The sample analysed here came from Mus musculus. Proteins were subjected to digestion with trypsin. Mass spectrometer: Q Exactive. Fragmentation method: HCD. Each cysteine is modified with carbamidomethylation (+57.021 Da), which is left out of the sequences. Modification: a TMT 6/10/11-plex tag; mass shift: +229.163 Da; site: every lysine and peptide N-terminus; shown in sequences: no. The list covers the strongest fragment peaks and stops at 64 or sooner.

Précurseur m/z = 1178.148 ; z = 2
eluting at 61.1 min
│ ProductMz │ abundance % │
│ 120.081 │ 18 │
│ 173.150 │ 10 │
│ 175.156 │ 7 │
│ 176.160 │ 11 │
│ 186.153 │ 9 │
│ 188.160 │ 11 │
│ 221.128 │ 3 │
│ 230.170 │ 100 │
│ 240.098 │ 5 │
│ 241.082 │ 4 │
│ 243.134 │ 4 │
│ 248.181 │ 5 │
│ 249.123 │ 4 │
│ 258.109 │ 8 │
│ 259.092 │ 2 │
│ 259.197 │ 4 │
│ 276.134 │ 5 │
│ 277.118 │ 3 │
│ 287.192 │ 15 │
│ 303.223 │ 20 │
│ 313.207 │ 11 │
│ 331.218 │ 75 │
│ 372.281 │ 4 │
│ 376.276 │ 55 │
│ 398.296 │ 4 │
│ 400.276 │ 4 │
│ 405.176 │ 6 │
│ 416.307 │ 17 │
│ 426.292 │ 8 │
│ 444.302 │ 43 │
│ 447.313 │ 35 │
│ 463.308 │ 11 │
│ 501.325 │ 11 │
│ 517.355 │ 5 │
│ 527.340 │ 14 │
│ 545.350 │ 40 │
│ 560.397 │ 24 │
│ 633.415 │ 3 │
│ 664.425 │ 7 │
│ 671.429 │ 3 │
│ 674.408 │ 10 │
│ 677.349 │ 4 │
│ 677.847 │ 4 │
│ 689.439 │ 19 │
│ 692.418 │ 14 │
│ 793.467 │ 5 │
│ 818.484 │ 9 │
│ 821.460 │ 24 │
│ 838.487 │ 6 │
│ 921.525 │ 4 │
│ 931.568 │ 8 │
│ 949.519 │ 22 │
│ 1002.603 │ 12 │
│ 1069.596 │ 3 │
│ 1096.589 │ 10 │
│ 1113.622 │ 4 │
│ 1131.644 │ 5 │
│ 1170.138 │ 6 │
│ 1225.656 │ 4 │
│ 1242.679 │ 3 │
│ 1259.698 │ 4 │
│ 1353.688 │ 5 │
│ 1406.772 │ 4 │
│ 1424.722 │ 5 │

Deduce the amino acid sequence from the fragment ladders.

The 2+ precursor at m/z 1178.148 corresponds to a neutral mass of 2354.281 Da.

y ions: C-terminus first, starting mass water plus a proton (19.018):
y1 376.276: +357.258 = K(+229.16)
y2 447.313: +71.037 = A
y3 560.397: +113.084 = L/I
y4 689.439: +129.042 = E
y5 818.484: +129.045 = E
y6 931.568: +113.084 = L/I
y7 1002.603: +71.035 = A
y8 1131.644: +129.041 = E
y9 1259.698: +128.054 = Q
y10 1406.772: +147.074 = F
Mass difference, last y ion to MH+: 948.52 = an unresolved gap

b series, N-terminal end first, starting from the mass of a proton (1.007):
b1 331.218: +330.211 = T with the terminal +229.16
b2 444.302: +113.084 = L/I
b3 545.350: +101.048 = T
b4 692.418: +147.068 = F
b5 821.460: +129.042 = E
b6 949.519: +128.059 = Q
b7 1096.589: +147.070 = F
b9 1353.688: +257.099 = a gap, perhaps A + W, or C(+57.02) + P, or E + Q
b10 1424.722: +71.034 = A

The match is the peptide TITFEQFQEALEELAK. Its calculated mass is 2354.278 Da. The masses do not tell L from I, so that choice is not read from the ladders.

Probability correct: 99%
Peaks accounted for: y(1) = 376.28; y(2) = 447.31; y(3) = 560.40; y(4) = 689.44; y(5) = 818.48; y(6) = 931.57; y(7) = 1002.60; y(8) = 1131.64; y(9) = 1259.70; y(10) = 1406.77; b(1) = 331.22; b(2) = 444.30; b(3) = 545.35; b(4) = 692.42; b(5) = 821.46; b(6) = 949.52; b(7) = 1096.59; b(9) = 1353.69; b(10) = 1424.72; y(4)-H2O = 671.43; y(9)-NH3 = 1242.68; b(2)-H2O = 426.29; b(3)-H2O = 527.34; b(4)-H2O = 674.41; a(1) = 303.22; a(2) = 416.31; a(3) = 517.36; a(4) = 664.43; a(5) = 793.47; a(6) = 921.53; int(TF-CO) = 221.13; int(EQ-H2O) = 240.10; int(EE-H2O) = 241.08; int(LE) = 243.13; int(TF) = 249.12; int(EQ) = 258.11; int(EE) = 259.09; int(QF) = 276.13; int(FE) = 277.12; int(FEQ) = 405.18; immonium F = 120.08; cleaved tag = 230.17